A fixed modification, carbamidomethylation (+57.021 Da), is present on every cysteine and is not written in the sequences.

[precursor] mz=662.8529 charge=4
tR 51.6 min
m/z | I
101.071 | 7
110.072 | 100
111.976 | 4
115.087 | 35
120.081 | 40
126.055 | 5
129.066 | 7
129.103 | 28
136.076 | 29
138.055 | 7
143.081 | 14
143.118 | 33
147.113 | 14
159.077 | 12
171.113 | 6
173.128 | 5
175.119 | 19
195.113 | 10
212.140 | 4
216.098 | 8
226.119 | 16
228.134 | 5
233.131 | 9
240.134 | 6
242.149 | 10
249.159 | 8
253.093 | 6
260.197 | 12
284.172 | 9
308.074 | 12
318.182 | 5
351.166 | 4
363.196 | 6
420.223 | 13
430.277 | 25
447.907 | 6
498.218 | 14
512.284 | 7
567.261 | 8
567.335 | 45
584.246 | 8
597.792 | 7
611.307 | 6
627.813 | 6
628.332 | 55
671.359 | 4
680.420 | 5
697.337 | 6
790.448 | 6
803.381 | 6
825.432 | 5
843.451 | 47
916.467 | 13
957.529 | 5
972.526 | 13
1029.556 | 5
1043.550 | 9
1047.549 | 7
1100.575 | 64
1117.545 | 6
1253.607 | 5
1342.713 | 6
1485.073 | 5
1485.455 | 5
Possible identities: {"KEEIQPPPQM[Oxidation]IAGIGAEYIHGVVR": "99%"}
Chemical formula: C118H190N32O35S
Calculated mass: 2647.3792 Da
Mass error: +1.2 ppm
Explained intensity: 58%
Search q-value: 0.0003
From protein: Purine-binding chemotaxis protein (cheW-2, S6A4K9)
Location: 119-142
Neutral mass: 2647.382 Da
Residues the ladder does not order: K1-Q5, P7-Q9, A12-I14, E17-Y18, G21-V23
Peak assignments:
- 175.119: y1 +R
- 430.277: y4 +GVV
- 567.335: y5 +H
- 284.172: y5++
- 680.420: y6 +I
- 972.526: y8 +EY
- 1043.550: y9 +A
- 1100.575: y10 +G
- 671.359: y13++ +AGI
- 447.907: y13+++
- 628.332: b5
- 363.196: b6++ +P
- 1047.549: b9 +PPQ
- 597.792: b10++ +M[Oxidation]
- 825.432: b23+++
- 240.134: b2-H2O
- 611.307: b5-NH3
- 129.066: internal AG
- 143.118: internal GI-CO
- 171.113: internal GI
- 195.113: internal PP
- 226.119: internal QP
- 228.134: internal GIG
- 242.149: internal IQ
- 420.223: internal QPPP
- 567.261: internal PPPQM[Oxidation]
- 101.071: immonium Q
- 110.072: immonium H
- 136.076: immonium Y

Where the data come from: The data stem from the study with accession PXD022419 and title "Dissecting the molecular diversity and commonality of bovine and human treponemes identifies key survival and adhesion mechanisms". The sample: organism: Treponema pedis; material: cell pellet. Proteins were proteolysed with trypsin. Spectra were acquired on Q Exactive.